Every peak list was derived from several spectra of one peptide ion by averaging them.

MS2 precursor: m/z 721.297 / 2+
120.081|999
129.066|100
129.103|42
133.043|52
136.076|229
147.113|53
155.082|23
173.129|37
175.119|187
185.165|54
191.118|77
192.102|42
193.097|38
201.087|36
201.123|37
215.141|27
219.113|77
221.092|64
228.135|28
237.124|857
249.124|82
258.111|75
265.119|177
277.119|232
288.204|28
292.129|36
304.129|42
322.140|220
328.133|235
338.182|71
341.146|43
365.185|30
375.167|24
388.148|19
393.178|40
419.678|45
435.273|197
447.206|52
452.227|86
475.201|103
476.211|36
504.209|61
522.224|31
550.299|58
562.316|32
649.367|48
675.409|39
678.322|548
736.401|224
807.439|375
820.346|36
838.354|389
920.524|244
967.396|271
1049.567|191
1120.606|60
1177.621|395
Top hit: C[Pyro-carbamidomethyl]LAFEC[Carbamidomethyl]PENYR, probability 99%
Bond coverage: 7 of 10
Labelled peaks: 175.119 = y1; 338.182 = y2; 452.227 = y3; 678.322 = y5; 838.354 = y6; 419.678 = y6(2+); 967.396 = y7; 328.133 = b3; 475.201 = b4; 820.346 = y6-H2O; 447.206 = a4; 191.118 = internal AF-CO; 219.113 = internal AF; 249.124 = internal FE-CO; 277.119 = internal FE; 341.146 = internal PEN; 504.209 = internal PENY; 120.081 = immonium F; 133.043 = immonium C(cam); 136.076 = immonium Y; 476.211 = b4 13C

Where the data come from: The biological source of the sample is Escherichia coli. Fragmentation was carried out by HCD.